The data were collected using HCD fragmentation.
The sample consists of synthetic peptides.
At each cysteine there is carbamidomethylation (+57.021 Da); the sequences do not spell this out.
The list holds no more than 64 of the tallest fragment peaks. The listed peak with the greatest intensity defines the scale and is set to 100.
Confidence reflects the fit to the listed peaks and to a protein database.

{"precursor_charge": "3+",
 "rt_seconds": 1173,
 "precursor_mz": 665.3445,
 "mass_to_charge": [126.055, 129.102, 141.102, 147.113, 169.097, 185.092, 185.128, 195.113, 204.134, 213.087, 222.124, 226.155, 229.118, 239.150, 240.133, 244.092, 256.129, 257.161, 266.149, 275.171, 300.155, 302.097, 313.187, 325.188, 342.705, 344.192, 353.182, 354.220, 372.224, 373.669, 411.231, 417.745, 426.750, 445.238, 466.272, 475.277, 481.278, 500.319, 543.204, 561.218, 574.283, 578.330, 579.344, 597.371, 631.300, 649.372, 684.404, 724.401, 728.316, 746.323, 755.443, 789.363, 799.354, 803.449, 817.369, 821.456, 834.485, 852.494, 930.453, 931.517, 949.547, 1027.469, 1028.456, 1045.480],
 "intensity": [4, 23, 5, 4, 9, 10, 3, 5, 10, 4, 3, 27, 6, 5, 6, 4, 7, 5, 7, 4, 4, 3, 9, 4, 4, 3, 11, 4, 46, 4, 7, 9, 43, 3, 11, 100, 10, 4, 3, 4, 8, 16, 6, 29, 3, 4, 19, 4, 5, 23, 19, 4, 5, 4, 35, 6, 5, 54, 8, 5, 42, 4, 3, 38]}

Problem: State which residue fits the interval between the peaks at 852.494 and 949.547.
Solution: The residue mass of proline (P) is 97.053, which matches the gap of 97.053.

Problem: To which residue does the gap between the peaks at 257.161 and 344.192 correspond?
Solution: With a residue mass of 87.032, serine (S) matches the gap of 87.031.

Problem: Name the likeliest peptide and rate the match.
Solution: KQSTEGDALDPPASPKPAGK
Confidence in the match: 99%

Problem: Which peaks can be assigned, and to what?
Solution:
y10^2	475.277
y9	852.494
y4	372.224
y9^2	426.750
y10	949.547
b10	1045.480
b8	817.369
y6	597.371
internal-PK	226.155
y1-H2O	129.102
y7	684.404
y8	755.443
internal-PPASPK	578.330
internal-PPAS	353.182
y10-H2O^2	466.272
y2	204.134
internal-PASPK	481.278
internal-SP	185.092
internal-PA	169.097
y9-H2O^2	417.745
internal-SPK	313.187
b9	930.453
b5	574.283
internal-PAS	256.129
internal-PPA	266.149
internal-LD	229.118
b2-NH3	240.133
internal-PA-CO	141.102
b8-H2O	799.354
internal-PP	195.113
b2-H2O	239.150
b2	257.161
b7-H2O	728.316
y9-H2O	834.485
y3	275.171
y5	500.319
y1	147.113
internal-DAL	300.155
y7^2	342.705
internal-DP	213.087
b10-H2O	1027.469
b7^2	373.669
internal-GDA	244.092
b10-NH3	1028.456
b3	344.192
b4	445.238
internal-AL	185.128
internal-EGD	302.097
b6	631.300